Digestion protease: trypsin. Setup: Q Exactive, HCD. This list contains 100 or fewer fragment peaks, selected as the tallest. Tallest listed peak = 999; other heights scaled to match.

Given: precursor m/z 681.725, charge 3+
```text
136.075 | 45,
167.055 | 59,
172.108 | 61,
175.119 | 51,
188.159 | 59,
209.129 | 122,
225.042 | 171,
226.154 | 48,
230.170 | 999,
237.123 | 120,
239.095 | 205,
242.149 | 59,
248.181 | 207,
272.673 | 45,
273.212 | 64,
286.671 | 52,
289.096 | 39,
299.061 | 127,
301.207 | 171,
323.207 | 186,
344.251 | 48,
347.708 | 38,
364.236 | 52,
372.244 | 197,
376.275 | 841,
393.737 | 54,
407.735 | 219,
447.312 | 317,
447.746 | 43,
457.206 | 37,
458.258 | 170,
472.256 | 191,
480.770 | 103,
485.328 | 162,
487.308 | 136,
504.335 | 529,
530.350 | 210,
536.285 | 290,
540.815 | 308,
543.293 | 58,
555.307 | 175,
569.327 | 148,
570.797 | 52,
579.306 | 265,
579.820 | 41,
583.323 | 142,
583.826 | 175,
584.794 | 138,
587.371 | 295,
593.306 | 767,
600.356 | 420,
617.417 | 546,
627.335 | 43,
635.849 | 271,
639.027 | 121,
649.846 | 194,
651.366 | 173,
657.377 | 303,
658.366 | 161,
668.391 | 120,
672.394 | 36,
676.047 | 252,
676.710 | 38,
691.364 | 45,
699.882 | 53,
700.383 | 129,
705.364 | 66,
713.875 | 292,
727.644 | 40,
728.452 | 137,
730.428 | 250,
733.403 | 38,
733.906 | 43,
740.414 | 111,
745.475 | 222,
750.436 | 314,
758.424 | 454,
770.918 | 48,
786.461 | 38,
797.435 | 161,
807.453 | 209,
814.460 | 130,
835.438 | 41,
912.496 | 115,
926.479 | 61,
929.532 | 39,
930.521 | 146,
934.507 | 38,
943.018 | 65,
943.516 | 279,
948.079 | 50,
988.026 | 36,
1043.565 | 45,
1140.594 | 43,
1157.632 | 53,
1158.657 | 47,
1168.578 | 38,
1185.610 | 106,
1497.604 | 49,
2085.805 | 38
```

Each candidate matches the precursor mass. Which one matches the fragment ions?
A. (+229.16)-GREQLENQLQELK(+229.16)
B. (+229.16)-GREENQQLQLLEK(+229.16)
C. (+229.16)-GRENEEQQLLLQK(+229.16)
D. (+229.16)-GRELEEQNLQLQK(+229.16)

Candidate D: (+229.16)-GRELEEQNLQLQK(+229.16). Match counts for b and y ions: 4 for A, 2 for B, 5 for C and 13 for D.

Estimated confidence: very strong, 99%
Fragment matches: 230.170 = intact tag; 286.671 = b3 2+; 376.275 = y1; 407.735 = b5 2+; 472.256 = b6 2+; 487.308 = y2-NH3; 504.335 = y2; 536.285 = b7 2+; 555.307 = b3-NH3; 584.794 = b8-NH3 2+; 593.306 = b8 2+; 617.417 = y3; 649.846 = b9 2+; 668.391 = b4-NH3; 676.047 = p-NH3 3+; 705.364 = b10-NH3 2+; 713.875 = b10 2+; 728.452 = y4-NH3; 745.475 = y4; 786.461 = a5; 797.435 = b5-NH3; 814.460 = b5; 926.479 = b6-NH3; 1168.578 = b8-NH3; 1185.610 = b8